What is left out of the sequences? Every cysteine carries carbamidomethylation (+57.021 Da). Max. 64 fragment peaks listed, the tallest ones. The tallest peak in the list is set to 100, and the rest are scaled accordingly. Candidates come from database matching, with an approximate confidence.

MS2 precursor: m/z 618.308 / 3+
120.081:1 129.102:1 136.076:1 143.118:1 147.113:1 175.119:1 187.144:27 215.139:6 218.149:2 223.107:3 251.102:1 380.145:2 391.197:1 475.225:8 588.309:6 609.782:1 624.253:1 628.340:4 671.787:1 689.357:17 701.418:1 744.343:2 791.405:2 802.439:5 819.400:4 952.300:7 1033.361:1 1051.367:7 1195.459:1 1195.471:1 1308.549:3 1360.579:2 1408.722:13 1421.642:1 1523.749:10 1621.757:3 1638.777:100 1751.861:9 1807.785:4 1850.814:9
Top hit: TLN(+0.98)DMRQEYEQLIAK 95%
PTMs: deamidation on N3
Molecular formula: C79H129N21O28S
Calculated monoisotopic mass: 1851.9037 Da
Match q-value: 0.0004
Measured neutral mass: 1851.902 Da
Residues whose order the peaks leave open: M5-Y9, E10-I13
Fragment annotation:
129.102	y1-H2O
136.076	imm Y
147.113	y1
187.144	a2
215.139	b2
218.149	y2
701.418	y6
1408.722	y11
1523.749	y12
1621.757	y13-NH3
1638.777	y13
1751.861	y14

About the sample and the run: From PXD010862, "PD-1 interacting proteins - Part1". The analysed material came from Mus musculus. The proteins were cleaved with trypsin. The spectra were recorded on Orbitrap Fusion Lumos. Processing: isotope clusters collapsed and converted to charge 1; other peaks left as measured.